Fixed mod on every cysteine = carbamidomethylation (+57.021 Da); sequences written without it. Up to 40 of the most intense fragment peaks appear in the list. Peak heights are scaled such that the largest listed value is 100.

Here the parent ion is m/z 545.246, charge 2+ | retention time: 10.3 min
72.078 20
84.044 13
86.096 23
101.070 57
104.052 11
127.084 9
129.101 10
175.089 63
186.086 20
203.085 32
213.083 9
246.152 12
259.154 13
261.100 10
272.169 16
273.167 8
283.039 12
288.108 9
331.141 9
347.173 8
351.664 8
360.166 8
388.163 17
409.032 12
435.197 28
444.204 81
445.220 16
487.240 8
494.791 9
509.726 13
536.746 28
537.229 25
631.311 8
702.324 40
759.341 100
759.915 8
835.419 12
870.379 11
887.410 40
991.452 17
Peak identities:
- 759.341: y7
- 444.204: y8++
- 175.089: a2
- 101.070: imm. Q
- 702.324: y6
- 887.410: y8
- 203.085: b2
- 435.197: y8-H2O++
- 186.086: int QG
- 388.163: b4
- 272.169: y2
- 84.044: imm. Q-NH3
- 509.726: y9++
- 104.052: imm. M
- 870.379: y8-NH3
- 331.141: b3
- 351.664: y6++
- 360.166: a4
Sequence: AMQGPDSMPR
P(correct): 0.99
Share of listed intensity explained: 67%
Bonds covered: 5 of 9
Observed mass: 1088.477 Da
Residues whose order the peaks leave open: P5-M8, P9-R10

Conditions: Digestion enzyme: trypsin. Fragmented by CID.